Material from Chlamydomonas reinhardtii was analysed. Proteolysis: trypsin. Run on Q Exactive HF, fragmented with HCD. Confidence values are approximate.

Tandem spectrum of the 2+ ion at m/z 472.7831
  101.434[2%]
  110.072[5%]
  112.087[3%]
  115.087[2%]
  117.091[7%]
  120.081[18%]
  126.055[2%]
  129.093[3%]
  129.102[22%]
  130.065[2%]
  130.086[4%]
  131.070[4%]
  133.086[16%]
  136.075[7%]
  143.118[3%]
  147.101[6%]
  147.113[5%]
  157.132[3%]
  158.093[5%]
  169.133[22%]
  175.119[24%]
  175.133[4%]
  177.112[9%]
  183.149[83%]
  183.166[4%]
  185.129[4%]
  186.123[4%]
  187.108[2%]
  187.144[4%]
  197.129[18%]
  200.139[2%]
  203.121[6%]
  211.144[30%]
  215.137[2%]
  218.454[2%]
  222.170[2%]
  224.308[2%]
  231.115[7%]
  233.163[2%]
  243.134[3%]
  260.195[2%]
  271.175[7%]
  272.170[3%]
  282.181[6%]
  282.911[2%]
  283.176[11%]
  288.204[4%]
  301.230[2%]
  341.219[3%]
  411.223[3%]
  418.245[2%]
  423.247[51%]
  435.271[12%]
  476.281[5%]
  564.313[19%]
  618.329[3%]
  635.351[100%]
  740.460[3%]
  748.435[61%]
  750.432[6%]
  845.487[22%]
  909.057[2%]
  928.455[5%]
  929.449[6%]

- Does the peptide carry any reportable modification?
  No modifications to list.

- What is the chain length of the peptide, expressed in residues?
  It has 8 residues.

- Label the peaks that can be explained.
  y1 +R 175.119; y2 +L 288.204; y3 +F 435.271; y4 +E 564.313; y5 +A 635.351; y6 +L 748.435; y7 +P 845.487; y7++ 423.247; b2 +VP 197.129; y1-NH3 158.093; y2-NH3 271.175; y3-NH3 418.245; y5-NH3 618.329; a2 169.133; int LA-CO 157.132; int PL-CO 183.149; int LA 185.129; int PL 211.144; int PLA 282.181; int PLAE 411.223; immonium R-NH3 112.087; immonium F 120.081

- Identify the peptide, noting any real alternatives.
  VPLAEFLR
Probability correct: 99%
Next best: n/a

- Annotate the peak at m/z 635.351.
  m/z 635.351: y5, the last 5 residues (AEFLR), charge 1+.

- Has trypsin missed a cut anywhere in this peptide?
  No missed sites.